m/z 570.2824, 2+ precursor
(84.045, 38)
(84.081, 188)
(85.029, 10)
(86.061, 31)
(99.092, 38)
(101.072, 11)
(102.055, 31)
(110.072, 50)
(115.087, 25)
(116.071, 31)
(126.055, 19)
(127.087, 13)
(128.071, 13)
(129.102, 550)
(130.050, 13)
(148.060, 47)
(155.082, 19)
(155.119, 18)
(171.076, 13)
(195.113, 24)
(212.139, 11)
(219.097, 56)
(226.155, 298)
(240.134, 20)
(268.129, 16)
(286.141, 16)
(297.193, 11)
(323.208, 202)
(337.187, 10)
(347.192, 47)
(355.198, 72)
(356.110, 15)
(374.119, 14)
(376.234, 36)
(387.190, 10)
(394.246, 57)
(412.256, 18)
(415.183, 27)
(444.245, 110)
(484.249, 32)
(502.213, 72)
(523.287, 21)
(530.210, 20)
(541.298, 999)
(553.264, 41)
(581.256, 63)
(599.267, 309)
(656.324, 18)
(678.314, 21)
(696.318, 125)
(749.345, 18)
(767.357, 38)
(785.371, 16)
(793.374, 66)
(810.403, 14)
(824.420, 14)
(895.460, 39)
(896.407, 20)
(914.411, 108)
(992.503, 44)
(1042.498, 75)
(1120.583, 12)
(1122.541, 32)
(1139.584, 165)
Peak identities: 148.060 y1; 219.097 y2; 347.192 y3; 444.245 y4; 541.298 y5; 656.324 y6; 785.371 y7; 914.411 y8; 1042.498 y9; 226.155 b2; 355.198 b3; 599.267 b5; 696.318 b6; 793.374 b7; 992.503 b9; 130.050 y1-H2O; 523.287 y5-H2O; 767.357 y7-H2O; 896.407 y8-H2O; 337.187 b3-H2O; 581.256 b5-H2O; 678.314 b6-H2O; 195.113 internal PP; 297.193 internal PKA; 323.208 internal PPK; 356.110 internal EED-H2O; 374.119 internal EED; 387.190 internal KEE; 394.246 internal PPKA; 502.213 internal KEED; 84.045 E-H2O immonium; 84.081 K-NH3 immonium; 102.055 E immonium
Assignment: PKEEDPPKAE
Probability correct: 99%
Theoretical neutral mass: 1138.5506 Da; Error: -0.3 ppm; Share of listed intensity explained: 70%; Backbone bonds with an ion: 9 of 9; Organism: Homo sapiens; Measured neutral mass: 1138.550 Da

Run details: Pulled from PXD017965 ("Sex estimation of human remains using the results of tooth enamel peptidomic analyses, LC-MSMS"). In terms of species, the sample is from Homo sapiens. The sample: material: tooth enamel (archaeological remains). Protease: none. Mass spectrometer: Q Exactive.